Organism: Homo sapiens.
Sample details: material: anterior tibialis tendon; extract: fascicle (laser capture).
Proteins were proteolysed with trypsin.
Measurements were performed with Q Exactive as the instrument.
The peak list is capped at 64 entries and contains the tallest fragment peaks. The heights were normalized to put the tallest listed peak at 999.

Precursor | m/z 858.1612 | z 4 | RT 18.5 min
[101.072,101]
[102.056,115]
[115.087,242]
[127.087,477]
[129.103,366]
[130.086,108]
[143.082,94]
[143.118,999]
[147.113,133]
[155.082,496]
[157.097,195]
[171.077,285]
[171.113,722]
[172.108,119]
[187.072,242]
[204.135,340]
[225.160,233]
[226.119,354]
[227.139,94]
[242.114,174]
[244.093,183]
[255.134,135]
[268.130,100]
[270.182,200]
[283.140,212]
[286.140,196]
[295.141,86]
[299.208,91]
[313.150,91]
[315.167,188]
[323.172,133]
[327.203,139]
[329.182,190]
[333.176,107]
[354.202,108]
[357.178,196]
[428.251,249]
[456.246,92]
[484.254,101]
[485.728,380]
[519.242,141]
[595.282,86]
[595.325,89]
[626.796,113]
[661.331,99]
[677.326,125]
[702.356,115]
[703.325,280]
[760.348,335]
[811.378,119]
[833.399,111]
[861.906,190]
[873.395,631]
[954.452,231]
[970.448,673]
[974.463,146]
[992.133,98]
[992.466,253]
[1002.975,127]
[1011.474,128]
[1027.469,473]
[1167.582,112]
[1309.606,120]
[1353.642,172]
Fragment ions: 101.072 imm Q, 102.056 imm E, 127.087 int PG-CO, 129.103 y1-H2O, 130.086 y1-NH3, 143.082 int P[+15.9949]G-CO, 143.118 a2, 147.113 y1, 155.082 int PG, 157.097 int VG, 171.077 int P[+15.9949]G, 171.113 b2, 187.072 int GE, 204.135 y2, 226.119 int PQ, 242.114 int PGS, 268.130 int GPP[+15.9949], 270.182 b3, 283.140 int GPQ, 286.140 int VGE, 299.208 a4, 313.150 int PAGS, 315.167 y3-H2O, 323.172 int PGPA, 327.203 b4, 333.176 y3, 428.251 a5, 456.246 b5, 485.728 y10++, 519.242 y5, 626.796 y13++, 703.325 y7, 760.348 y8, 811.378 y18++, 873.395 y9, 970.448 y10, 992.133 y33+++, 992.466 y33+++ isotope, 1027.469 y11, 1309.606 y14
Best candidate: GLVGEPGPAGSKGESGNKGEPGSAGPQGPP[+15.9949]GPSGEEGK, probability 40%